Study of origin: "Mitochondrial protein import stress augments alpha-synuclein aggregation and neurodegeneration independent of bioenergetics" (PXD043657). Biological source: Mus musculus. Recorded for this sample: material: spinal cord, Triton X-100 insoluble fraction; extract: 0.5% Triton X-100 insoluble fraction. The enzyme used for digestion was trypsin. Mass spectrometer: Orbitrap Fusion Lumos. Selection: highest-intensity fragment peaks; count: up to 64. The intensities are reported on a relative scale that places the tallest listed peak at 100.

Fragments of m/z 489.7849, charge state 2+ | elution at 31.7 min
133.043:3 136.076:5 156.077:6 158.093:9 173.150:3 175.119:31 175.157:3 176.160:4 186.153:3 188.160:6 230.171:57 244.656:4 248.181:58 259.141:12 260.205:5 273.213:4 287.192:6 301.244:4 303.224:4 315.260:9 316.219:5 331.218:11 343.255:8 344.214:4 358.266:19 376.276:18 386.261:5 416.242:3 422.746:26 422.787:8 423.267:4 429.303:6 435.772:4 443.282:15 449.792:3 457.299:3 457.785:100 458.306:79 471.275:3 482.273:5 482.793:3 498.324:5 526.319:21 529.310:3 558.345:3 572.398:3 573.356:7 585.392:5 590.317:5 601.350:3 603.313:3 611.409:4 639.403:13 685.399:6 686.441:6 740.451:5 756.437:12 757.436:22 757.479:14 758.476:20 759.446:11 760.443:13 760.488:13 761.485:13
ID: [+229.1629]-GVGM[+15.9949]LTR, probable, 90%
Modifications: a TMT 6/10/11-plex tag on the N-terminus and oxidation on M4
Formula: C38[13C]4H76N11[15N]O12S
Theoretical neutral mass: 977.5531 Da
Mass error: +2.2 ppm
Explained intensity: 39%
Backbone bonds with an ion: 5 of 6
Organism: Mus musculus
Measured neutral mass: 977.555 Da
Residues whose order the peaks leave open: L5-T6
Interpreted peaks: {"y1-NH3": 158.09, "y1": 175.12, "whole tag": 230.17, "y2-NH3": 259.14, "b1": 287.19, "a2": 358.27, "b2": 386.26, "b3": 443.28, "precursor-CH4SO++": 457.79, "b4-CH4SO": 526.32, "y5-CH4SO": 529.31, "b4": 590.32, "b5-CH4SO": 639.40, "b6-CH4SO": 740.45}